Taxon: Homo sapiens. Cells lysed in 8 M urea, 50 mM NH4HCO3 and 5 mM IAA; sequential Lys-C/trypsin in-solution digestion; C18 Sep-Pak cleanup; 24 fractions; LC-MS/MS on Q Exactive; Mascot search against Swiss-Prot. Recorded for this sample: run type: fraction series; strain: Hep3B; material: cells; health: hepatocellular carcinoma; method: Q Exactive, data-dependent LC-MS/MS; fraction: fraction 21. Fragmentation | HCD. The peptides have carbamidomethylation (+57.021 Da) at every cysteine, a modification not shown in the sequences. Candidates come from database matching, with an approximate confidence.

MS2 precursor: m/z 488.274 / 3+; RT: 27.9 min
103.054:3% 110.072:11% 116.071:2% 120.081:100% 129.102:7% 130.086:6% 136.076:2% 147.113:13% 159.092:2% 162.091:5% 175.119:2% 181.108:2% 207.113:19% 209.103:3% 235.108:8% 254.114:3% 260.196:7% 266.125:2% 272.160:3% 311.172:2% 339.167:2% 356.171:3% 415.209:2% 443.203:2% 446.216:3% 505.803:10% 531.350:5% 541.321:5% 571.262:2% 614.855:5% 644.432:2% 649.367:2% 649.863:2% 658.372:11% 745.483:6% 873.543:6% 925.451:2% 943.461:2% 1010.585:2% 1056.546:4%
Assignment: FSFAHQTISALIK, probability 99%
Intensity explained: 86% | Backbone bonds with an ion: 10 of 12 | Source protein: Vacuolar protein sorting-associated protein 35 (VPS35, Q96QK1) | Location: 561-573 | Precursor neutral mass: 1461.800 Da
Fragment assignments: 110.072: imm(H); 120.081: imm(F); 129.102: y1-H2O; 130.086: y1-NH3; 147.113: y1; 181.108: internal AH-CO; 207.113: a2; 209.103: internal AH; 235.108: b2; 260.196: y2; 266.125: internal HQ; 272.160: internal ISA; 356.171: internal FAH; 443.203: internal SFAH; 505.803: y9^2; 531.350: y5; 541.321: y10^2; 614.855: y11^2; 644.432: y6; 649.367: y12-H2O^2; 649.863: y12-NH3^2; 658.372: y12^2; 745.483: y7; 873.543: y8